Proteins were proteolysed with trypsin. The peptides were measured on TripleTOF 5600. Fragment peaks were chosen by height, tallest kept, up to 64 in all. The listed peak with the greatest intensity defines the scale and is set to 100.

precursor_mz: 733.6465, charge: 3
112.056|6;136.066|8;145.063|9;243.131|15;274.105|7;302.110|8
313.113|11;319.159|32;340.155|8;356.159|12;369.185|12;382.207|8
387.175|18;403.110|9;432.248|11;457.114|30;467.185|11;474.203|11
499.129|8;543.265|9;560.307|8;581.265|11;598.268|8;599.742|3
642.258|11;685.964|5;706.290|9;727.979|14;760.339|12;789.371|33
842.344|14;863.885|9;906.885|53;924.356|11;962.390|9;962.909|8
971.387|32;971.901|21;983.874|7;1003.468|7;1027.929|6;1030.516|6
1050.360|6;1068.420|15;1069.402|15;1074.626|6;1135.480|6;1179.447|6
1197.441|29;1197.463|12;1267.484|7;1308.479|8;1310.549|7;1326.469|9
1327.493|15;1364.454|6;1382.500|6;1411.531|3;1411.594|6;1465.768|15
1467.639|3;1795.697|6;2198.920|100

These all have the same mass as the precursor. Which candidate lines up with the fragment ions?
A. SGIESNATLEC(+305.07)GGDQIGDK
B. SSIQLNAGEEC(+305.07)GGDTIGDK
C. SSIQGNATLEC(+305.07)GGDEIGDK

A = SGIESNATLEC(+305.07)GGDQIGDK. b and y ions matched in the spectrum: 11 for A, 2 for B and 3 for C.

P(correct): 0.90
Marked peaks:
* 145.063 = b2
* 319.159 = y3
* 432.248 = y4
* 543.265 = y5-NH3
* 560.307 = y5
* 642.258 = b7-NH3
* 727.979 = prec-NH3³⁺
* 760.339 = b8
* 789.371 = y8
* 906.885 = y15²⁺
* 962.390 = y16-H2O²⁺
* 971.387 = y16²⁺
* 1027.929 = y17²⁺
* 1179.447 = y9-H2O
* 1197.441 = y9
* 1308.479 = y10-H2O
* 1326.469 = y10
* 1795.697 = y15-NH3